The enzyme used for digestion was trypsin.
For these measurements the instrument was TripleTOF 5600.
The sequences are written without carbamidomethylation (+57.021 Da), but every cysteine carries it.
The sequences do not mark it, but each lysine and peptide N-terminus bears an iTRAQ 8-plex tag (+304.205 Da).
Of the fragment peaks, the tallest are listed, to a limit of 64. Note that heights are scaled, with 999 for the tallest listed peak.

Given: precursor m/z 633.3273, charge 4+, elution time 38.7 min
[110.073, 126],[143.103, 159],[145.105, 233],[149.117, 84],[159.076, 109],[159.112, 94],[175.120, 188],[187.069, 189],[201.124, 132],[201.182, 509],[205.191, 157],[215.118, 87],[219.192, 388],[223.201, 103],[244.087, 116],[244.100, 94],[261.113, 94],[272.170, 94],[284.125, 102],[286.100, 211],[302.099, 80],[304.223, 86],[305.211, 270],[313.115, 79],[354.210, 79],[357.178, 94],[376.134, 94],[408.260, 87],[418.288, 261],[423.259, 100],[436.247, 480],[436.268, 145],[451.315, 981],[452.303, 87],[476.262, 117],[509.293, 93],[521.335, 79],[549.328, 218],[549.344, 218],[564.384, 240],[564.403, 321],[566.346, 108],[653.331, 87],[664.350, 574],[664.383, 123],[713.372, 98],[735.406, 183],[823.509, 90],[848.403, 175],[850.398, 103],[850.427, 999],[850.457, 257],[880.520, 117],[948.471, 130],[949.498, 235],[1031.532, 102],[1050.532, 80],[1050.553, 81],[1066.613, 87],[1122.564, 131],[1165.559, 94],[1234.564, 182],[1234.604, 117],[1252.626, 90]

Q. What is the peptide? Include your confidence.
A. MLDADVTDSVIGEGCVIK
Estimated probability: 0.99
Lower-ranked matches: none

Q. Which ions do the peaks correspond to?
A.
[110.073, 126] [none],[143.103, 159] [none],[145.105, 233] [none],[149.117, 84] [none],[159.076, 109] [DA-CO internal],[159.112, 94] [none],[175.120, 188] [none],[187.069, 189] [DA internal],[201.124, 132] [VT internal],[201.182, 509] [none],[205.191, 157] [none],[215.118, 87] [none],[219.192, 388] [none],[223.201, 103] [none],[244.087, 116] [none],[244.100, 94] [none],[261.113, 94] [none],[272.170, 94] [none],[284.125, 102] [none],[286.100, 211] [none],[302.099, 80] [DAD internal],[304.223, 86] [none],[305.211, 270] [cleaved tag],[313.115, 79] [none],[354.210, 79] [none],[357.178, 94] [IGEG internal],[376.134, 94] [none],[408.260, 87] [a1],[418.288, 261] [none],[423.259, 100] [none],[436.247, 480] [b1],[436.268, 145] [none],[451.315, 981] [y1],[452.303, 87] [none],[476.262, 117] [none],[509.293, 93] [none],[521.335, 79] [a2],[549.328, 218] [none],[549.344, 218] [b2],[564.384, 240] [none],[564.403, 321] [y2],[566.346, 108] [none],[653.331, 87] [none],[664.350, 574] [b3],[664.383, 123] [none],[713.372, 98] [none],[735.406, 183] [b4],[823.509, 90] [y4],[848.403, 175] [none],[850.398, 103] [none],[850.427, 999] [b5],[850.457, 257] [none],[880.520, 117] [y5],[948.471, 130] [none],[949.498, 235] [b6],[1031.532, 102] [none],[1050.532, 80] [none],[1050.553, 81] [b7],[1066.613, 87] [y7],[1122.564, 131] [none],[1165.559, 94] [b8],[1234.564, 182] [none],[1234.604, 117] [b9-H2O],[1252.626, 90] [b9]

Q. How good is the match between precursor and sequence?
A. Theory gives m/z 633.3393; the error is then -18.9 ppm.

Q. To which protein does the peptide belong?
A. Glucose-1-phosphate adenylyltransferase (Ahy_B07g088868, A0A444YFQ5), residues 393 to 410 (other genes whose proteins hold it: 1).

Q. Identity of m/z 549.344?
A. m/z 549.344 is labelled b2, which refers to the first 2 residues (ML), charge 1+.